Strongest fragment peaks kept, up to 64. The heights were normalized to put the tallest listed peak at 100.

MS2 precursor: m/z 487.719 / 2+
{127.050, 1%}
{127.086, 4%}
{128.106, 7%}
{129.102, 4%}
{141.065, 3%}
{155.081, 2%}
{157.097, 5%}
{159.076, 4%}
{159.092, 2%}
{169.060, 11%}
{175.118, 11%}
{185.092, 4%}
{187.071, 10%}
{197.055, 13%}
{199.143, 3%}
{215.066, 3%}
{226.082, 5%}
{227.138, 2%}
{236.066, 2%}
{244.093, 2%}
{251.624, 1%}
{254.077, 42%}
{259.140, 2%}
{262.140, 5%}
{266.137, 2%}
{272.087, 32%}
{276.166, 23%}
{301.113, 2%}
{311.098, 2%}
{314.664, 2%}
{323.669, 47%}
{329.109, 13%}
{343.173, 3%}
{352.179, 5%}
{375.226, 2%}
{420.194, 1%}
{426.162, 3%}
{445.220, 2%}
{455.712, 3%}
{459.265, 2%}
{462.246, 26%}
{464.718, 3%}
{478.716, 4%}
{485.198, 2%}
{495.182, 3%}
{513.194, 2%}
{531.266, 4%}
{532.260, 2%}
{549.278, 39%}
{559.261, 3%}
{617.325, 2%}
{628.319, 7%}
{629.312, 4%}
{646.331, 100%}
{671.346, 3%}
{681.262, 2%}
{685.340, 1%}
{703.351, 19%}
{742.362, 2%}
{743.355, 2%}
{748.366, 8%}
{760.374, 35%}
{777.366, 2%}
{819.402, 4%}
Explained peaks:
- y(1) +R, 175.118
- y(5), 646.331
- y(5)(2+), 323.669
- y(6) +G, 703.351
- y(6)(2+), 352.179
- y(7) +G, 760.374
- b(2) +[Acetyl]-GD, 215.066
- b(3) +G, 272.087
- b(4) +G, 329.109
- y(5)-H2O, 628.319
- y(5)-H2O(2+), 314.664
- y(6)-H2O, 685.340
- y(6)-H2O(2+), 343.173
- y(7)-H2O, 742.362
- b(2)-H2O, 197.055
- b(3)-H2O, 254.077
- b(4)-H2O, 311.098
- a(2), 187.071
- a(3), 244.093
- a(4), 301.113
- p-H2O(2+), 478.716
Call: [Acetyl]-GDGGAERDR
Certainty: 0.45
Next best: anything else, probability 0.55
Observed mass: 973.423 Da

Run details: Species of origin: Homo sapiens. Experimental condition: strain: HEK293T; material: cells; treatment: bait: NME4. Protease: trypsin. The instrument in this experiment was Q Exactive HF; ions were fragmented by HCD.